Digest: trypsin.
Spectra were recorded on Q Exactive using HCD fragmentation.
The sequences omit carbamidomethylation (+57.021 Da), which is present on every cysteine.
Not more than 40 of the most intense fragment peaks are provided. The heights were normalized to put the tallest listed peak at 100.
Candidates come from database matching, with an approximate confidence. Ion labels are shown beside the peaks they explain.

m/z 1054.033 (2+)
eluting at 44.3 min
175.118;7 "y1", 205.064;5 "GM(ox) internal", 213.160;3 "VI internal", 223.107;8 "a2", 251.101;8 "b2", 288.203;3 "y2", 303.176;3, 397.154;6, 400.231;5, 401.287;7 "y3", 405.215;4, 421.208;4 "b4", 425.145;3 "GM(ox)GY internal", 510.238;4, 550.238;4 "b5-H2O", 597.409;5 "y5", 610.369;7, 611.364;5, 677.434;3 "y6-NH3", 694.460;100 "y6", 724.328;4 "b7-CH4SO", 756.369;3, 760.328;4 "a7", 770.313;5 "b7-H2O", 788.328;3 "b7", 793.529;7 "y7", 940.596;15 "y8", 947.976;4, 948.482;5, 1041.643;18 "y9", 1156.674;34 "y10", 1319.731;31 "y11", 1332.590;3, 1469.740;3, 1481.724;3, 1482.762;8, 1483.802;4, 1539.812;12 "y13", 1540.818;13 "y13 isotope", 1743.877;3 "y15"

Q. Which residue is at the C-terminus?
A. R, arginine.

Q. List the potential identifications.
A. SYIGM(ox)GYYN(deam)TFVPPVILR (confidence 0.99)

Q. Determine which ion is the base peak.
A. Ion y6 is the peak at m/z 694.460: the last 6 residues (PPVILR), charge 1+.

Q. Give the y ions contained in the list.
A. y1, y2, y3, y5, y6, y7, y8, y9, y10, y11, y13 and y15.